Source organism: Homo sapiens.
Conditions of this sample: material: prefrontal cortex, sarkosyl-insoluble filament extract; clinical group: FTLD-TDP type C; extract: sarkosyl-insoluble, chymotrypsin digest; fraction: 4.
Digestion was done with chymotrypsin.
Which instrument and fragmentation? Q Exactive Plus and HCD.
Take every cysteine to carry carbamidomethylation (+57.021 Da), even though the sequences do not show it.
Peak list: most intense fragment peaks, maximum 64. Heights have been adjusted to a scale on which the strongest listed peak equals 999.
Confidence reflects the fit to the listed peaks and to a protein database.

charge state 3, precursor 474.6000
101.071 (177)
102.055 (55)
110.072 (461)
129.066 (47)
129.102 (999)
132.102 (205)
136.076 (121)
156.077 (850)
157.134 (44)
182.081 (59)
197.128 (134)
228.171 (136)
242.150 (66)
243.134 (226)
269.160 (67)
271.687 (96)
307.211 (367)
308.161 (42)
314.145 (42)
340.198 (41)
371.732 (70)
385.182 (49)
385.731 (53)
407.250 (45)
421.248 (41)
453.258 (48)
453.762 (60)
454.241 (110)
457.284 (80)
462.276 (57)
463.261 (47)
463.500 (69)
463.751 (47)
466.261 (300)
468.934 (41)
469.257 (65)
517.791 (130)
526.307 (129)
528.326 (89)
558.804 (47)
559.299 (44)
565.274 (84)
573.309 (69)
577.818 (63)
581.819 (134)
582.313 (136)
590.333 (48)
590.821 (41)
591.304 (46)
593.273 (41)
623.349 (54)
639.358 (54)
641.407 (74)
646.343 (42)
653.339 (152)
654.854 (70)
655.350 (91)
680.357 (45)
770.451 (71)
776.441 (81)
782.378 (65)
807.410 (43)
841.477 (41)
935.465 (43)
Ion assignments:
ion	m/z
y1 +L	132.102
b2 +VK	228.171
b8 2+	453.762
b9 2+ +Q	517.791
b10 2+ +Q	581.819
y2-H2O	242.150
y2-NH3	243.134
b10-NH3 2+	573.309
internal QQQ	385.182
imm(Q)	101.071
imm(H)	110.072
Shortlist:
1) VKQTIAHQQQQL, 99%
PTMs: none
Chemical formula: C61H104N20O19
Calculated monoisotopic mass: 1420.7787 Da
Precursor mass error: -0.3 ppm
Explained intensity: 23%
Backbone bonds with an ion: 5 of 11
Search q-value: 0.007
Protein: Poly(U)-binding-splicing factor PUF60 (PUF60, Q9UHX1)
Protein positions: 84-95